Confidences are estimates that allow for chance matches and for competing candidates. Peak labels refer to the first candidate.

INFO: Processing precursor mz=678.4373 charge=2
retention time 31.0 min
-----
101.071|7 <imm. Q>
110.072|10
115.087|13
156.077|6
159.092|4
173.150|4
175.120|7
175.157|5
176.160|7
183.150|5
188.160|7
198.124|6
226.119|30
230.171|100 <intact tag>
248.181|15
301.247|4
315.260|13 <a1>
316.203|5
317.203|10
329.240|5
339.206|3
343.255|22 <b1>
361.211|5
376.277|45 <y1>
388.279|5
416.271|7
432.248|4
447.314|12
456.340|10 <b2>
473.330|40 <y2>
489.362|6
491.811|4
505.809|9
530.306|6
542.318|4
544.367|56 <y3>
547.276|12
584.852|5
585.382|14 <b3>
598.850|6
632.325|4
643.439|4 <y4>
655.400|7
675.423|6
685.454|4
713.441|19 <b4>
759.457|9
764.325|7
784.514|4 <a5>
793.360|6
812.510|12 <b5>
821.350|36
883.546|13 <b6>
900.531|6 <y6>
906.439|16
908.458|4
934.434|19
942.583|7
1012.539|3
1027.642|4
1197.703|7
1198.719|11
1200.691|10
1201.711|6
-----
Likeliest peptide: (+229.16)-LLEQVAPK(+229.16)
Chance of being right: 99%
Chemical formula: C57[13C]8H112N12[15N]2O16
Theoretical neutral mass: 1354.8590 Da
Precursor mass error: +0.8 ppm
Bond coverage: 7 of 7
From protein: Plastin-2 (LCP1, P13796)
Measured neutral mass: 1354.860 Da
Peptide ends: one end was not made by the enzyme
Residues whose order the peaks leave open: none

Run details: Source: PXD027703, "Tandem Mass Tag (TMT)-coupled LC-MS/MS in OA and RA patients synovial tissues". organism=Homo sapiens. Experimental condition: run type: fraction series; material: synovial tissue; mixed groups: rheumatoid arthritis pools and osteoarthritis pools; extract: high pH reversed-phase peptide fraction. Protease for the digest: trypsin. Instrument used: Q Exactive. Fragmentation used: HCD.